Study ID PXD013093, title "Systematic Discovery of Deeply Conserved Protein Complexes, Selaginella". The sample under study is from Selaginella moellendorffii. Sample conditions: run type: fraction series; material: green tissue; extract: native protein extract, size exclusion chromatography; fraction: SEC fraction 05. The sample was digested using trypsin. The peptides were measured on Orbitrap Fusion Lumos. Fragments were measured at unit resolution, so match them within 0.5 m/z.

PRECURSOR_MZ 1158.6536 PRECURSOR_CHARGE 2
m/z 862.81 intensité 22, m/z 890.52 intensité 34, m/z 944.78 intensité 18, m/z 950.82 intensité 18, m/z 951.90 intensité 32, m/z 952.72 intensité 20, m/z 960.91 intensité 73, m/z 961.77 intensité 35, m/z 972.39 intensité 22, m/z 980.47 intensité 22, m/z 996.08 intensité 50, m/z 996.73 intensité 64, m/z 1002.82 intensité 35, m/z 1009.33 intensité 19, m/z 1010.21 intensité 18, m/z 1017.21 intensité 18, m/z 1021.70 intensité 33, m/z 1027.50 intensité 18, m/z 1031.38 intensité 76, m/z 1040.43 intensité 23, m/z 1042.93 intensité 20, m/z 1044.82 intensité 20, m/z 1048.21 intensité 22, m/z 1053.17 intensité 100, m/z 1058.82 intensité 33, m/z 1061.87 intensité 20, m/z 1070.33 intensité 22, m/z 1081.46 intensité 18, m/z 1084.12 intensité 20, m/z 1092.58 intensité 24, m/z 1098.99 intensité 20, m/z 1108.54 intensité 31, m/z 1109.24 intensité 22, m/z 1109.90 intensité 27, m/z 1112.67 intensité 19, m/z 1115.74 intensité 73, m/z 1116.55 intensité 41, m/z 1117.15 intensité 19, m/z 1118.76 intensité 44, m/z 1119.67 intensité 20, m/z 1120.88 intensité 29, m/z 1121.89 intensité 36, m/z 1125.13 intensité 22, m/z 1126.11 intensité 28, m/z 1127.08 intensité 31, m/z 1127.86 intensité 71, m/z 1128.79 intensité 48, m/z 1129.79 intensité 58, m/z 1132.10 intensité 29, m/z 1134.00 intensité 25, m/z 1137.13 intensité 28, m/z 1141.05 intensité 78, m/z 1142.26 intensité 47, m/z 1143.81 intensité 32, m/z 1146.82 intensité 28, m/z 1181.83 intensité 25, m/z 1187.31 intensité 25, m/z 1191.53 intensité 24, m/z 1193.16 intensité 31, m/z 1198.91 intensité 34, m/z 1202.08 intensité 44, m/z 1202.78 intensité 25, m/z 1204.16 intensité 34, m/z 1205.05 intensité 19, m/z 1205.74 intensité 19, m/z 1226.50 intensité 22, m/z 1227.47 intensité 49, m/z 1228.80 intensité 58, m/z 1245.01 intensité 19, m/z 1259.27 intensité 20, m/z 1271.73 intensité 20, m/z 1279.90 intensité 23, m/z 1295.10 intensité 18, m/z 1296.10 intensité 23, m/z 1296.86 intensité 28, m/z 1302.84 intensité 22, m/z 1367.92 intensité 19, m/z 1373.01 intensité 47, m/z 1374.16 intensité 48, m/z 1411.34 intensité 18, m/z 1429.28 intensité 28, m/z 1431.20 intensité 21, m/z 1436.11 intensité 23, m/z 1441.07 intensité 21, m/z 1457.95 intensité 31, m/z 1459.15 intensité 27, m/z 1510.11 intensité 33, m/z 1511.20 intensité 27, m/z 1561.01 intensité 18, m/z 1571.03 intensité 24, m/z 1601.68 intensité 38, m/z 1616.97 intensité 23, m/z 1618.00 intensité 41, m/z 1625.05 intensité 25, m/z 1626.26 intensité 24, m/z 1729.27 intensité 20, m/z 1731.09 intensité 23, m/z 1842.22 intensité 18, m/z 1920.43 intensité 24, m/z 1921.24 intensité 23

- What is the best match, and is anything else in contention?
  VLIAPVVDHGQEQALSALQSLK
How sure: 99%
Alternative assignments: none in contention

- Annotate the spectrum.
  996.08 → y(19)++
1058.82 → y(10)
1109.24 → y(21)++
1112.67 → b(11)-NH3
1129.79 → b(11)
1373.01 → y(13)
1374.16 → y(13) 13C
1457.95 → b(14)
1459.15 → b(14) 13C
1571.03 → b(15)

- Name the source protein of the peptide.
  SLH domain-containing protein (SELMODRAFT_74805, D8QMI3), residues 46 to 67.

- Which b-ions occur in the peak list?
  b11, b14 and b15.

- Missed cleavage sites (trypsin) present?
  None present.